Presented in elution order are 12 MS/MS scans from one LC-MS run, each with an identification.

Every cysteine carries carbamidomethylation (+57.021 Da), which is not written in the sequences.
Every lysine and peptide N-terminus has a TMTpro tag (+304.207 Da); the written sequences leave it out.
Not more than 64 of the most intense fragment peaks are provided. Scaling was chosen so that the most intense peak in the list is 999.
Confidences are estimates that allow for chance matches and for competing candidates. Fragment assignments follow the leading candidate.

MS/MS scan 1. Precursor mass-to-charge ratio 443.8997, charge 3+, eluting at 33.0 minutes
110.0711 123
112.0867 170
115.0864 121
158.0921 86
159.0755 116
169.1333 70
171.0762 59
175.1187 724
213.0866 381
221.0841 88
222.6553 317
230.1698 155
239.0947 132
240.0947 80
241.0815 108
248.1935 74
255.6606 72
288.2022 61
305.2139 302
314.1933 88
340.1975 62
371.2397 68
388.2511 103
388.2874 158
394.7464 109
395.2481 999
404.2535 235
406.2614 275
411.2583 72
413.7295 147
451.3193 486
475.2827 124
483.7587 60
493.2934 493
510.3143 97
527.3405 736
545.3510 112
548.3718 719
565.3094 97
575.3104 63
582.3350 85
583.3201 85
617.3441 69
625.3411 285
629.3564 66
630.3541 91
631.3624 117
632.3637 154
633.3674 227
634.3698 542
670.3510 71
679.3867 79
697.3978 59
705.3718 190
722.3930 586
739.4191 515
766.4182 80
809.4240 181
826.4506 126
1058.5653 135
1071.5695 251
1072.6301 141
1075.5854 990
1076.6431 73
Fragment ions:
ion	m/z
y1 +R	175.1187
y3++ +LR	222.6553
b1 +T	406.2614
b2 +S	493.2934
b4 +PD	705.3718
y1-NH3	158.0921
y2-NH3	314.1933
y4-H3PO4	527.3405
y6-H3PO4	739.4191
y7-H3PO4	826.4506
y7-H3PO4++	413.7295
b2-H2O	475.2827
imm(R-NH3)	112.0867
tag ion	305.2139
ID: TSPDT(ph)LRR
Assignment confidence: 99%
Not ruled out: none

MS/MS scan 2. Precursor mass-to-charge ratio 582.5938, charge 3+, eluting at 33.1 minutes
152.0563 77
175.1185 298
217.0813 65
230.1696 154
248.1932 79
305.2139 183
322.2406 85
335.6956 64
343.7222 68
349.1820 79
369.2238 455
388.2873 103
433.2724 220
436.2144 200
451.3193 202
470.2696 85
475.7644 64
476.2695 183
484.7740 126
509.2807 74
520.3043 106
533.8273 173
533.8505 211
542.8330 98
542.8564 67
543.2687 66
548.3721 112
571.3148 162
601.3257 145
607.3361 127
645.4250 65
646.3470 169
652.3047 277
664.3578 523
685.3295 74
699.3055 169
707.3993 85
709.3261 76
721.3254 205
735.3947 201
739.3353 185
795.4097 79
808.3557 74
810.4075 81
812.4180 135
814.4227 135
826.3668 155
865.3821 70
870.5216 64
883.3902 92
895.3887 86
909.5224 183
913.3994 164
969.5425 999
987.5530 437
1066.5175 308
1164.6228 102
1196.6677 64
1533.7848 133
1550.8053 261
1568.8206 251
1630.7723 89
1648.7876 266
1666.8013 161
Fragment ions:
ion	m/z
y1 +R	175.1185
y3 +SS	349.1820
y4 +S	436.2144
b1 +Q	433.2724
b2 +S	520.3043
b3 +S	607.3361
b4 +G	664.3578
b5 +A	735.3947
y6-H3PO4	652.3047
y7-H3PO4	739.3353
y8-H3PO4	826.3668
y9-H3PO4	913.3994
b4-H2O	646.3470
a5	707.3993
tag ion	305.2139
ID: QSSGASSSS(ph)FSSSR
Assignment confidence: 85%
Not ruled out: QSSGASSS(ph)SFSSSR - 5%; QSSGASSSSFS(ph)SSR - 5%

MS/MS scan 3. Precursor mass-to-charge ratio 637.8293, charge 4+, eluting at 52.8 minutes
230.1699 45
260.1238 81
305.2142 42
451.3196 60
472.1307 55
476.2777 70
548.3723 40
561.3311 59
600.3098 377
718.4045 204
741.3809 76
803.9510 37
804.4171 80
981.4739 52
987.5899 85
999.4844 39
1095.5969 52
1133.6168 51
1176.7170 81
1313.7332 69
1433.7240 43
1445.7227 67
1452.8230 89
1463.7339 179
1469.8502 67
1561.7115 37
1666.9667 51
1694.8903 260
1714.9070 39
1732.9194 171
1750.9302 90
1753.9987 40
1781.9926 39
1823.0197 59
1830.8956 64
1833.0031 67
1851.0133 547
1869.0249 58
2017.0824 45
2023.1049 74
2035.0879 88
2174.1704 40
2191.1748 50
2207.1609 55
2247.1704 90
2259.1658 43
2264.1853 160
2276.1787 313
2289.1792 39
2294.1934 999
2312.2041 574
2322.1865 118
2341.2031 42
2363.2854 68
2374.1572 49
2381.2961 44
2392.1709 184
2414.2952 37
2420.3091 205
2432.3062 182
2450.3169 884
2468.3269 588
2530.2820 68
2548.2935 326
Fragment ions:
ion	m/z
y3 +PGS	260.1238
y6 +PSR	600.3098
y16	1561.7115
y18 +LR	1830.8956
b2 +GN	476.2777
b4 +LE	718.4045
b6 +LR	987.5899
b11	1469.8502
b15	1781.9926
b19	2289.1792
y11-H3PO4	981.4739
y16-H3PO4	1463.7339
y18-H3PO4	1732.9194
b11-NH3	1452.8230
b13-NH3++	803.9510
b16-H3PO4	1851.0133
b18-H3PO4	2035.0879
a15	1753.9987
p	2548.2935
tag ion	305.2142
ID: GNLELRPGATRPGASS(ph)PSRPGS
Assignment confidence: 85%
Not ruled out: none

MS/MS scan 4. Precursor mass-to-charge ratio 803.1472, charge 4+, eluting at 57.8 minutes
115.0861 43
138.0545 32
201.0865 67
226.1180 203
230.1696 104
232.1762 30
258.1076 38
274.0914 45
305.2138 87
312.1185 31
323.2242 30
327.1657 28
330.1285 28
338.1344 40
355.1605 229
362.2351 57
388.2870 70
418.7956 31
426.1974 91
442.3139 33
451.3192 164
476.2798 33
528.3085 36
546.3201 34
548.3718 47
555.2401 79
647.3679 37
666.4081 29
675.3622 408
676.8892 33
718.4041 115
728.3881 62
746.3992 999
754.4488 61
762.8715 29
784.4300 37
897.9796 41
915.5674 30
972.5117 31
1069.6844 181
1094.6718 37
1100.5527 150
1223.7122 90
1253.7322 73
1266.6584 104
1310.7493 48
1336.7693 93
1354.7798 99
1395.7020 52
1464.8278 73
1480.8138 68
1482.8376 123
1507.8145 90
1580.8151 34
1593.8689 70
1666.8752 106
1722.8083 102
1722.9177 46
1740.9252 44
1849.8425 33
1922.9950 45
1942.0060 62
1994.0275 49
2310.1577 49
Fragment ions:
ion	m/z
y1 +K	451.3192
y2++ +K	442.3139
y4 +GE	1069.6844
y9	1580.8151
b1 +G	362.2351
b3 +PS	546.3201
b4 +E	675.3622
b5 +A	746.3992
b8 +PQE	1100.5527
y6-H3PO4	1253.7322
y7-H3PO4	1354.7798
y9-H3PO4	1482.8376
y11-H3PO4	1740.9252
b3-H2O	528.3085
b5-H2O	728.3881
a4	647.3679
a5	718.4041
int. EA	201.0865
int. PQ	226.1180
int. QE	258.1076
int. EAE-H2O	312.1185
int. EAE	330.1285
int. PQE	355.1605
int. EAPQ	426.1974
int. PQEAE	555.2401
tag ion	305.2138
ID: GPSEAPQEAEAEEGATS(ph)DGEKK
Assignment confidence: 90%
Not ruled out: GPSEAPQEAEAEEGAT(ph)SDGEKK - 10%

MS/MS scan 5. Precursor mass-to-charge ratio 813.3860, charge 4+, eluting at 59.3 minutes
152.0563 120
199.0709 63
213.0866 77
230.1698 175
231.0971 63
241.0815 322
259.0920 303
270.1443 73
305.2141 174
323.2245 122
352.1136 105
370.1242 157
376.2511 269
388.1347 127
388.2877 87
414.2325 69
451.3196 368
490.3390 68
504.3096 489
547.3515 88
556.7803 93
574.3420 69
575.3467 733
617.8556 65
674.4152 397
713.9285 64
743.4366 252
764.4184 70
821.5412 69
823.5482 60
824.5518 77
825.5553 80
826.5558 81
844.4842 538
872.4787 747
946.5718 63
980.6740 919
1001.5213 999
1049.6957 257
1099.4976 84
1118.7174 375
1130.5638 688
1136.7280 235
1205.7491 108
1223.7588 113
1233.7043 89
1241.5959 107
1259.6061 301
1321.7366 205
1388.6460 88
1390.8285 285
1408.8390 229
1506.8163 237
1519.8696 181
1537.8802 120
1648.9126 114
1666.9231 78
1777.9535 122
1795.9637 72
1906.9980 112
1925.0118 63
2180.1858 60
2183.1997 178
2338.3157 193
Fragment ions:
ion	m/z
y1 +K	451.3196
y3 +PK	980.6740
y4++ +S(ph)	574.3420
y5++ +S	617.8556
y6 +S	1321.7366
y8 +GQ	1506.8163
b1 +A	376.2511
b2 +Q	504.3096
b3 +A	575.3467
b4 +V	674.4152
b7 +S(ph)EE	1099.4976
y4-H3PO4	1049.6957
y5-H3PO4	1136.7280
y6-H3PO4	1223.7588
y8-H3PO4	1408.8390
y9-H3PO4	1537.8802
y10-H3PO4	1666.9231
y11-H3PO4	1795.9637
y12-H3PO4	1925.0118
b5-H3PO4	743.4366
b6-H3PO4	872.4787
b7-H3PO4	1001.5213
b8-H3PO4	1130.5638
b9-H3PO4	1259.6061
b10-H3PO4	1388.6460
a3	547.3515
int. EE-CO	231.0971
int. EE-H2O	241.0815
int. EE	259.0920
int. EEE-H2O	370.1242
int. EEE	388.1347
tag ion	305.2141
ID: AQAVS(ph)EEEEEEEGQSSS(ph)PKK
Assignment confidence: 99%
Not ruled out: none

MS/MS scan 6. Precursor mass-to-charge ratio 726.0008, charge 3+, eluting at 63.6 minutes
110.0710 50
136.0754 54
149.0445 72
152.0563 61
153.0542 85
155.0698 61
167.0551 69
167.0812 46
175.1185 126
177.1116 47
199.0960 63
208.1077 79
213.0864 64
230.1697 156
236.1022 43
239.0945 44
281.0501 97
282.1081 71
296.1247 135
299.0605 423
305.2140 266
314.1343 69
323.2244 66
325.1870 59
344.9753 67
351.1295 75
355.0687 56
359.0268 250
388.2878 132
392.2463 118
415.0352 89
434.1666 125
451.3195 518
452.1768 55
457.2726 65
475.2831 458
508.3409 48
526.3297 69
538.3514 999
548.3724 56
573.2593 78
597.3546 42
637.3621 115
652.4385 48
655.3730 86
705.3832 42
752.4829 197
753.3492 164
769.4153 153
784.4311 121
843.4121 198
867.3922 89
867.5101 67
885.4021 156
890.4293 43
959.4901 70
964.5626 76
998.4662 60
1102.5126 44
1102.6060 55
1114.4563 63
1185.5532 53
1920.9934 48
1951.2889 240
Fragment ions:
ion	m/z
y1 +K	451.3195
y2 +S	538.3514
y4 +TL	752.4829
y5 +D	867.5101
y6 +P	964.5626
b1 +S	392.2463
b2 +T(ph)	573.2593
b5 +PTN	885.4021
b2-H3PO4	475.2831
b4-H2O	753.3492
b5-H2O	867.3922
b7-H3PO4	1114.4563
int. PDT-H2O	296.1247
int. PDT	314.1343
tag ion	305.2140
ID: ST(ph)PTNCS(ph)PDTLSK
Assignment confidence: 90%
Not ruled out: ST(ph)PT(ph)NCSPDTLSK - 5%

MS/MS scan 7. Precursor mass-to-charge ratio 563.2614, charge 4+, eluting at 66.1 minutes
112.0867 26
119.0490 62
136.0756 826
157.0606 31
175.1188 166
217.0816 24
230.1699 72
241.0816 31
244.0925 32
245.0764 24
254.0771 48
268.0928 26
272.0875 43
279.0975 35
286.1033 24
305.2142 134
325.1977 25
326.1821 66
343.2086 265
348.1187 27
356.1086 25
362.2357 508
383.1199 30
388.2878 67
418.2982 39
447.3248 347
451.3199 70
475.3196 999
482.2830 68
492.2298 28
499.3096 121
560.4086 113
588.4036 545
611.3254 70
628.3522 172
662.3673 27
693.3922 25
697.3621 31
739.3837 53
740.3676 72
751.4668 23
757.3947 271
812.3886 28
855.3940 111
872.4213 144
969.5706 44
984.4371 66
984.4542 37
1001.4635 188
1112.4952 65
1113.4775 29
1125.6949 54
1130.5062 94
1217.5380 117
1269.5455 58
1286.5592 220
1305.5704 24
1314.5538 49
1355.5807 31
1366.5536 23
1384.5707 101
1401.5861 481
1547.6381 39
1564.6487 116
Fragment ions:
ion	m/z
y1 +R	175.1188
y3 +PA	343.2086
y4 +R	499.3096
y5 +E	628.3522
y6 +E	757.3947
y7 +D	872.4213
y8 +E	1001.4635
y9 +E	1130.5062
y10 +S	1217.5380
b1 +G	362.2357
b2 +L	475.3196
b3 +L	588.4036
b4 +Y	751.4668
y3-H2O	325.1977
y3-NH3	326.1821
y4-NH3	482.2830
y5-NH3	611.3254
y6-H2O	739.3837
y6-NH3	740.3676
y7-NH3	855.3940
y8-NH3	984.4371
y8-H2O++	492.2298
y9-H2O	1112.4952
y9-NH3	1113.4775
y11-H3PO4	1286.5592
y12-H3PO4	1401.5861
y13-H3PO4	1564.6487
a2	447.3248
a3	560.4086
int. SE	217.0816
int. ED	245.0764
int. YD	279.0975
imm(R-NH3)	112.0867
imm(Y)	136.0756
tag ion	305.2142
ID: GLLYDS(ph)SEEDEERPAR
Assignment confidence: 90%
Not ruled out: GLLYDSS(ph)EEDEERPAR - 10%

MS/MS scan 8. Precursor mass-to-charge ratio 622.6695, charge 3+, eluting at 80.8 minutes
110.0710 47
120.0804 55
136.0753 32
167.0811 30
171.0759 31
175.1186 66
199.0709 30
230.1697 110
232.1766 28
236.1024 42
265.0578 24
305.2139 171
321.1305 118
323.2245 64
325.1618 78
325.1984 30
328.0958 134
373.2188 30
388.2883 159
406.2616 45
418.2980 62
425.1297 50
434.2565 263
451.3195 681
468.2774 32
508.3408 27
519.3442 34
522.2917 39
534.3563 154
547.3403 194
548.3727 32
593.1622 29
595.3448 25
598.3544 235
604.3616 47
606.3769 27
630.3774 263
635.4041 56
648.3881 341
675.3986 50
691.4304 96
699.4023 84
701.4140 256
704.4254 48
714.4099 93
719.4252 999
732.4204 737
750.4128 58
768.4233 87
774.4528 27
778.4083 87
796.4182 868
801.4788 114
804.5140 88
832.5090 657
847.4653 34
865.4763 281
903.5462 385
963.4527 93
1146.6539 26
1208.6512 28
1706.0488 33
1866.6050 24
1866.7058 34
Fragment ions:
ion	m/z
y1 +K	451.3195
y2 +M(ox)	598.3544
y3 +T	699.4023
y5 +PS(ph)	963.4527
b1 +E	434.2565
b2 +I	547.3403
b3 +T	648.3881
b4 +A	719.4252
b5 +L	832.5090
b6 +A	903.5462
y2-CH4SO	534.3563
y3-CH4SO	635.4041
y4-H3PO4	768.4233
y5-H3PO4	865.4763
b3-H2O	630.3774
b4-H2O	701.4140
a1	406.2616
a2	519.3442
a4	691.4304
a5	804.5140
int. PS(ph)	265.0578
tag ion	305.2139
ID: EITALAPS(ph)TM(ox)K
Assignment confidence: 98%
Not ruled out: none

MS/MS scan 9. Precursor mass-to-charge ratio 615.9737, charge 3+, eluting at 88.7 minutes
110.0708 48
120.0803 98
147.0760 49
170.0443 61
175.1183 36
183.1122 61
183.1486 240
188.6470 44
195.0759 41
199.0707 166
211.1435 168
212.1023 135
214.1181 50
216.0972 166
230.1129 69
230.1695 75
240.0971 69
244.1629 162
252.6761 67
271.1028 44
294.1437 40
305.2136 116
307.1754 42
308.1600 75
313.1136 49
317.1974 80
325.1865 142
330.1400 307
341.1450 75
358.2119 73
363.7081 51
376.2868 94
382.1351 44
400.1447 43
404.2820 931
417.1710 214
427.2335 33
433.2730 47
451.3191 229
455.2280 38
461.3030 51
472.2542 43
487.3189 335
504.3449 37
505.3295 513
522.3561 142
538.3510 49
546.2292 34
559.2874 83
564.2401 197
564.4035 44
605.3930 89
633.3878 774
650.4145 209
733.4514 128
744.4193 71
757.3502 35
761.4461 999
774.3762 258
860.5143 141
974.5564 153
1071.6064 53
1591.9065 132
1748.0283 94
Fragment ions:
ion	m/z
y1 +Q	147.0760
b1 +V	404.2820
b2 +T	505.3295
b3 +Q	633.3878
b4 +Q	761.4461
b5 +V	860.5143
b6 +N	974.5564
b7 +P	1071.6064
y2-H3PO4	216.0972
y3-H3PO4	330.1400
y4-H3PO4	417.1710
y5-H3PO4	564.2401
y7-H3PO4	774.3762
b2-H2O	487.3189
b4-NH3	744.4193
a1	376.2868
a3	605.3930
a4	733.4514
int. PI-CO	183.1486
int. PI	211.1435
int. NP	212.1023
int. VN	214.1181
int. TQ	230.1129
int. NPI	325.1865
int. PIF	358.2119
int. NPIF	472.2542
int. PIFSN	559.2874
imm(F)	120.0803
tag ion	305.2136
ID: VTQQVNPIFSNS(ph)Q
Assignment confidence: 98%
Not ruled out: none

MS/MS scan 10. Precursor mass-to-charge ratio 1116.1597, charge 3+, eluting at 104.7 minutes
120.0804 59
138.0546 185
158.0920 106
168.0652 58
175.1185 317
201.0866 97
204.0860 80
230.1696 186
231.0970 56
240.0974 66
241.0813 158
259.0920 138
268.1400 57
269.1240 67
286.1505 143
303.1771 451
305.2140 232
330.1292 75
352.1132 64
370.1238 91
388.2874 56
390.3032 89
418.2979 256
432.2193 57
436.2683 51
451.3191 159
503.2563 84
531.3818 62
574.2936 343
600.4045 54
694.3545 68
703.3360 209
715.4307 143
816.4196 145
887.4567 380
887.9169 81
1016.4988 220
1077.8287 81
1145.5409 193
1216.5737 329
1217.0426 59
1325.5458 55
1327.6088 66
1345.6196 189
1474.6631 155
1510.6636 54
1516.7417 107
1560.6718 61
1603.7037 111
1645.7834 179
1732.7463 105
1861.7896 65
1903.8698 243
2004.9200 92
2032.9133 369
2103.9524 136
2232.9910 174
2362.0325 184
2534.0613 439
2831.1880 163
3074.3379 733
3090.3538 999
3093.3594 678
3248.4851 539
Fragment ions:
ion	m/z
y1 +R	175.1185
y2 +Q	303.1771
y3 +E	432.2193
y4 +A	503.2563
y5 +A	574.2936
y6 +E	703.3360
y7 +L	816.4196
y8 +A	887.4567
y9 +E	1016.4988
y10 +E	1145.5409
y11 +A	1216.5737
y12 +E	1345.6196
y13 +E	1474.6631
y14 +E	1603.7037
y15 +E	1732.7463
y16 +E	1861.7896
y21	2534.0613
b1 +I	418.2979
b2 +L	531.3818
y1-NH3	158.0920
y2-NH3	286.1505
y12-H2O	1327.6088
y24-H3PO4	2831.1880
b3-H3PO4	600.4045
b4-H3PO4	715.4307
b5-H3PO4++	436.2683
b9-H3PO4++	694.3545
b10-H3PO4	1516.7417
b11-H3PO4	1645.7834
b12-H3PO4++	887.9169
b13-H3PO4	1903.8698
b14-H3PO4	2032.9133
b15-H3PO4	2103.9524
b16-H3PO4	2232.9910
b17-H3PO4	2362.0325
b18-H3PO4++	1217.0426
a1	390.3032
int. EA	201.0866
int. EE-CO	231.0970
int. EE-H2O	241.0813
int. EE	259.0920
int. EEA	330.1292
tag ion	305.2140
ID: ILS(ph)DREEEEEEEEEAEEALEAAEQR
Assignment confidence: 99%
Not ruled out: none

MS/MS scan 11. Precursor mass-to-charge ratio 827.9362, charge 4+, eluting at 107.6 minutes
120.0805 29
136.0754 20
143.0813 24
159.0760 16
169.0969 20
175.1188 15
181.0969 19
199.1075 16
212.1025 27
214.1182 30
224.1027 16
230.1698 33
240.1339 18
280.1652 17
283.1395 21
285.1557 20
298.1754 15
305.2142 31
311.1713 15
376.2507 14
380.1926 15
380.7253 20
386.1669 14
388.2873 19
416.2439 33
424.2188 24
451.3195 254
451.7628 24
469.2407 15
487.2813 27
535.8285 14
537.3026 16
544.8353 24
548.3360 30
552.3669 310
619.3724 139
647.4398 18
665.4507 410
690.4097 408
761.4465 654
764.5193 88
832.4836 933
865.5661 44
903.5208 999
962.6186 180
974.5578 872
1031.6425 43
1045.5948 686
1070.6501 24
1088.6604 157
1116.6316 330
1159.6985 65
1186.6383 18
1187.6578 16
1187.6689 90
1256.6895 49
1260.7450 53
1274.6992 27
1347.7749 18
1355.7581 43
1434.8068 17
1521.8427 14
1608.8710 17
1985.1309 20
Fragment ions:
ion	m/z
y1 +K	451.3195
y2 +T	552.3669
y3 +L	665.4507
y4 +V	764.5193
y5 +T	865.5661
y6 +P	962.6186
y8 +GS(ph)	1186.6383
b1 +A	376.2507
b3 +TA	548.3360
b4 +A	619.3724
b5 +A	690.4097
b6 +A	761.4465
b7 +A	832.4836
b8 +A	903.5208
b9 +A	974.5578
b10 +A	1045.5948
b11 +A	1116.6316
b12 +A	1187.6689
b13 +S	1274.6992
y3-H2O	647.4398
y7-H3PO4	1031.6425
y8-H3PO4	1088.6604
y8-H3PO4++	544.8353
y9-H3PO4	1159.6985
y10-H3PO4	1260.7450
y11-H3PO4	1347.7749
y12-H3PO4	1434.8068
y13-H3PO4	1521.8427
y14-H3PO4	1608.8710
b13-H2O	1256.6895
b14-H2O	1355.7581
int. AA	143.0813
int. AS	159.0760
int. PT-H2O	181.0969
int. PT	199.1075
int. AAA	214.1182
int. PTV-H2O	280.1652
int. AAAA	285.1557
int. PTV	298.1754
tag ion	305.2142
ID: ATAAAAAAAAAASVASASSSSTAGS(ph)PTVLTK
Assignment confidence: 99%
Not ruled out: none

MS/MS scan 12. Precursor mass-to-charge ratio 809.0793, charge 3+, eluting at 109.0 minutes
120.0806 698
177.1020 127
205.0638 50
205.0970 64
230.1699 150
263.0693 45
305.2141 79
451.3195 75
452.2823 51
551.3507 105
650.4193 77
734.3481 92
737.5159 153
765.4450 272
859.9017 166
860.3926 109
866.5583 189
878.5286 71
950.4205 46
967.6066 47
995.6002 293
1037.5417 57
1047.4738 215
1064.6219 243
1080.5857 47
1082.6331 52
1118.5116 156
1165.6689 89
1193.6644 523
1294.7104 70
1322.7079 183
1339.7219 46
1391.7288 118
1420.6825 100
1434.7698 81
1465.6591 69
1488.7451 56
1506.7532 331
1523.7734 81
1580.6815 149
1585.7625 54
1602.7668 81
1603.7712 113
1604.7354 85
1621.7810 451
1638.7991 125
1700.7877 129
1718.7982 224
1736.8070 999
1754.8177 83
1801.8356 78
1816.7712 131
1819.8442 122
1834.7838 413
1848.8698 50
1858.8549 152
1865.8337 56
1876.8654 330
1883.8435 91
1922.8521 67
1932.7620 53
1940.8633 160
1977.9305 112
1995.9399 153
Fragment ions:
ion	m/z
y6	734.3481
y8 +TD	950.4205
y9 +P	1047.4738
y10 +A	1118.5116
b1 +F	452.2823
b2 +V	551.3507
b3 +V	650.4193
b4 +D	765.4450
b5 +L	878.5286
b7 +SD	1080.5857
imm(F)	120.0806
tag ion	305.2141
ID: FVVDLSDQVAPTDIEEGMR
Assignment confidence: 99%
Not ruled out: none

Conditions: Sample source (organism): Mus musculus. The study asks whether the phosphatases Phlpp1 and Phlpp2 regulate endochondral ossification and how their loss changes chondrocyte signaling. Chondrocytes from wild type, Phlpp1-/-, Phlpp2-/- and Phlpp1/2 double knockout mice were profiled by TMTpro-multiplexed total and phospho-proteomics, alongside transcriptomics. Recorded for this sample: material: chondrocytes; extract: phosphopeptide enriched (Fe-NTA); fraction: 11. Enzyme used for proteolysis: trypsin. Spectra were acquired on Orbitrap Fusion Lumos.